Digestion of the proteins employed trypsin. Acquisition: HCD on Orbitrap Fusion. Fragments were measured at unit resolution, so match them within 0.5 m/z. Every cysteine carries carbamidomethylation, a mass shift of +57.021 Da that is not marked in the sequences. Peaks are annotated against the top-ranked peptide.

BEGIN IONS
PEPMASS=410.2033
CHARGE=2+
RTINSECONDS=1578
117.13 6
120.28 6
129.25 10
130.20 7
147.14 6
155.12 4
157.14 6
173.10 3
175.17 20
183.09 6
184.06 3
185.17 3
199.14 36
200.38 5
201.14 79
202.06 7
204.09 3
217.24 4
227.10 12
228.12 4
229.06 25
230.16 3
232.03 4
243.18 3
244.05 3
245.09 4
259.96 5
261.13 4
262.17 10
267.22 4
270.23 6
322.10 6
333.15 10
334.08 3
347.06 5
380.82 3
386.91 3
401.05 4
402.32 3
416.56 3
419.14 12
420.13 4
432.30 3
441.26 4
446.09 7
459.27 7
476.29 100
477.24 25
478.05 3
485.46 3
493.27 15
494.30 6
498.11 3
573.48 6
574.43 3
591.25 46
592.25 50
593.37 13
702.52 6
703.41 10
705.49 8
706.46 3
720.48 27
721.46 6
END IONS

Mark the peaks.
- y1+, 175.17
- y2+, 322.10
- y3+, 419.14
- y4+, 476.29
- y5+, 591.25
- y6+, 720.48
- b2+, 229.06
- b5+, 498.11
- y6-NH3+, 703.41
- a2+, 201.14
- y3+ isotope, 420.13
- y4+ isotope, 477.24
- y6+ isotope, 721.46

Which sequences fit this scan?
VEDGPFR 99%